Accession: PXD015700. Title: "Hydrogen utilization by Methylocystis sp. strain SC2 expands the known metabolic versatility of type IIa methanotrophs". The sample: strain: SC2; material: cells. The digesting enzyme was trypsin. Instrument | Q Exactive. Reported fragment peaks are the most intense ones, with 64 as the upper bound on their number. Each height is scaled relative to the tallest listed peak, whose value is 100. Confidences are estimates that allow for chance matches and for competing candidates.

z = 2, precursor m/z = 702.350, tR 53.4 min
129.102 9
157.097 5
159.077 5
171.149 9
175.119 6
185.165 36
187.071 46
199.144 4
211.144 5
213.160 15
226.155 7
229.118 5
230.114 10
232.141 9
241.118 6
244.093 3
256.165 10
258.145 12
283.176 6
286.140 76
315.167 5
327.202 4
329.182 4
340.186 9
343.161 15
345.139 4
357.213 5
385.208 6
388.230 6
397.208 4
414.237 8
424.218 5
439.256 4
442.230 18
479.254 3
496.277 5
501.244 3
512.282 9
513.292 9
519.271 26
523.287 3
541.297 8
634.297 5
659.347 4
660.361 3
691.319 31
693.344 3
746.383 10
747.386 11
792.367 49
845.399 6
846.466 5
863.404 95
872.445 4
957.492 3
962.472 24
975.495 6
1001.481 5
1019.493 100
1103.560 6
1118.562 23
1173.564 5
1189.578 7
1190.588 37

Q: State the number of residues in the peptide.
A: 15 residues long.

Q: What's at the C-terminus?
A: R (arginine).

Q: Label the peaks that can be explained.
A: 1019.493 y11 | 863.404 y9 | 286.140 b3 | 792.367 y8 | 187.071 b2 | 691.319 y7 | 519.271 y5 | 962.472 y10 | 1118.562 y12 | 442.230 b5 | 258.145 a3 | 230.114 int. ATG | 256.165 int. VVG | 232.141 y2 | 171.149 int. VV-CO | 129.102 int. VG-CO | 414.237 a5 | 541.297 b6 | 385.208 b4 | 845.399 y9-H2O | 388.230 y4 | 175.119 y1 | 159.077 a2 | 634.297 y6 | 1001.481 y11-H2O | 424.218 b5-H2O | 357.213 a4 | 229.118 int. EV | 157.097 int. VG | 199.144 int. VV | 345.139 int. ATGD | 329.182 int. GVAT | 327.202 int. VGVA | 501.244 y11-H2O(2+) | 693.344 p-H2O(2+) | 523.287 b6-H2O

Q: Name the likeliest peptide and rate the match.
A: GEVVGVATGDMGVGR (0.99)

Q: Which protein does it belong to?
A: Electron transfer flavoprotein-ubiquinone oxidoreductase (F7D13_14670, A0ABX6EK98, Methylocystis rosea), residues 153 to 167 (not unique: other genes encoding it, 1).

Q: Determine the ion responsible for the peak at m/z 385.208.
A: That peak, m/z 385.208, is b4: the first 4 residues (GEVV), charge 1+.

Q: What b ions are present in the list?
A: b2, b3, b4, b5 and b6.